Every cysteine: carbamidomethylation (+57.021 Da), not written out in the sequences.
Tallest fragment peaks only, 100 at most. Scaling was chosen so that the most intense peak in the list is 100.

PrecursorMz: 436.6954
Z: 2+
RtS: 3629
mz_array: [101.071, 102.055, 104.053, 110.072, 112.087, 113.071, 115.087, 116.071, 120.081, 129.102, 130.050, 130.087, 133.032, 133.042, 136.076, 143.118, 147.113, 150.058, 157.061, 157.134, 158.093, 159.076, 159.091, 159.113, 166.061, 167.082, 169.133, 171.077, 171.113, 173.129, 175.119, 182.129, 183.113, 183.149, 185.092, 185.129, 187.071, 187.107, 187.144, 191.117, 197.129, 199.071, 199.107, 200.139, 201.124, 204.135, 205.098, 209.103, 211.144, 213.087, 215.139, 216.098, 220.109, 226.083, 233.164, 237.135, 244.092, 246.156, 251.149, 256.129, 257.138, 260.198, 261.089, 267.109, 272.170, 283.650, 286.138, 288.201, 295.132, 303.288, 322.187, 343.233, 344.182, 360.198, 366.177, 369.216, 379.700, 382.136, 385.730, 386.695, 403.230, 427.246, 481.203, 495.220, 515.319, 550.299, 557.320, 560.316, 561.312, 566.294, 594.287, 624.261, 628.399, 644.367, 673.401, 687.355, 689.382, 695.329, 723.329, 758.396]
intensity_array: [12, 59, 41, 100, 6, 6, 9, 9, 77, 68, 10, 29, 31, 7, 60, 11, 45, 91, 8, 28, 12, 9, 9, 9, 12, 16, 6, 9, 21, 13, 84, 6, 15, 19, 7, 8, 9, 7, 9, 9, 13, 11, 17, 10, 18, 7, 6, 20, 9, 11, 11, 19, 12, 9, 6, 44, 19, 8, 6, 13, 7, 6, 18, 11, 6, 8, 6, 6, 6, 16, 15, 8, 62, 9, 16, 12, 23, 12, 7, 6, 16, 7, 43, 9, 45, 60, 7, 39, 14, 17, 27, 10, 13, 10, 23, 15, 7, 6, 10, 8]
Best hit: VHEDIEM
Estimated confidence: 95%
Theoretical neutral mass: 871.3746 Da
Precursor mass error: +1.9 ppm
Matched intensity: 25%
Backbone bonds with an ion: 5 of 6
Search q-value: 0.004
Species: Homo sapiens
Precursor neutral mass: 871.376 Da
Specificity: one end was not made by the enzyme
Fragment annotation: [(110.072, "Imm-H"), (150.058, "y(1)"), (102.055, "Imm-E"), (237.135, "b(2)"), (481.203, "b(4)"), (104.053, "Imm-M"), (594.287, "b(5)"), (261.089, "y(2)-H2O"), (566.294, "a(5)"), (366.177, "b(3)"), (382.136, "internal HED"), (723.329, "b(6)"), (495.220, "internal HEDI")]

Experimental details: Taxonomy: Homo sapiens. Conditions of this sample: material: brain tissue; clinical group: control. Protein cleavage by trypsin. Setup: Q Exactive HF, HCD.